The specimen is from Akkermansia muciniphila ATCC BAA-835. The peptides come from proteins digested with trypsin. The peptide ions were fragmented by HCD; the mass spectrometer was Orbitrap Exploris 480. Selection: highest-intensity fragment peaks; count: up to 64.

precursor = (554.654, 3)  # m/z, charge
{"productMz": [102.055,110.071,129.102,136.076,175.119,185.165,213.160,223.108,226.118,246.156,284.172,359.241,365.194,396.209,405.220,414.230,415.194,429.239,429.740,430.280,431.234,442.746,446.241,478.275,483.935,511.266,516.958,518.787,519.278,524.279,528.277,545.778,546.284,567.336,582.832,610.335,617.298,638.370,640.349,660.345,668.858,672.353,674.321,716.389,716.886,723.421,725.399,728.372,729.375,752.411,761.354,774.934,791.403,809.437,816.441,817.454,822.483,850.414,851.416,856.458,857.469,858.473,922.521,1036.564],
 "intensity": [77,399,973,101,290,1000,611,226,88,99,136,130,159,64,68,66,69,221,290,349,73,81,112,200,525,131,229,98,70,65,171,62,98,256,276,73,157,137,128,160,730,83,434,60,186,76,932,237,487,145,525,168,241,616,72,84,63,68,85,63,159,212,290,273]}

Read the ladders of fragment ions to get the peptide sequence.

For the precursor at m/z 554.654 in charge state 3+, the neutral mass is 1660.940 Da.

y series (read from the C-terminus; start 19.018, water plus a proton):
y1 175.119: +156.101 = R
y2 246.156: +71.037 = A
y3 359.241: +113.085 = L/I
y4 430.280: +71.039 = A
y5 567.336: +137.056 = H
y6 638.370: +71.034 = A
y7 752.411: +114.041 = N
y8 809.437: +57.026 = G
y9 922.521: +113.084 = L/I
y10 1036.564: +114.043 = N
From the last y ion up to MH+: 625.38 = an unread stretch

So far the sequence reads <625.38>NLGNAHALAR, with masses in place of the unread parts. Each L may be isoleucine.

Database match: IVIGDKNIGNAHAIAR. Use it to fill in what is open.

IVIGDK accounts for the 625.38 gap (calc. 625.380).
The whole peptide comes to 1660.937 Da, against 1660.940 measured.

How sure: almost certain, 99%
Annotated peaks: 110.071 = H immonium, 175.119 = y1, 185.165 = a2, 213.160 = b2, 246.156 = y2, 284.172 = y5²⁺, 359.241 = y3, 405.220 = y8²⁺, 415.194 = GDKN internal, 430.280 = y4, 446.241 = y13³⁺, 483.935 = y14³⁺, 516.958 = y15³⁺, 518.787 = y10²⁺, 567.336 = y5, 582.832 = y11²⁺, 638.370 = y6, 640.349 = y12²⁺, 660.345 = y13-NH3²⁺, 668.858 = y13²⁺, 716.389 = y14-H2O²⁺, 716.886 = y14-NH3²⁺, 725.399 = y14²⁺, 752.411 = y7, 774.934 = y15²⁺, 809.437 = y8, 922.521 = y9, 1036.564 = y10
Likely also present: LNHLPSELSGGEQQR (3+), giving 365.194 = b3, 431.234 = y3, 478.275 = b4, 617.298 = y5, 674.321 = y6, 761.354 = y7, 791.403 = b7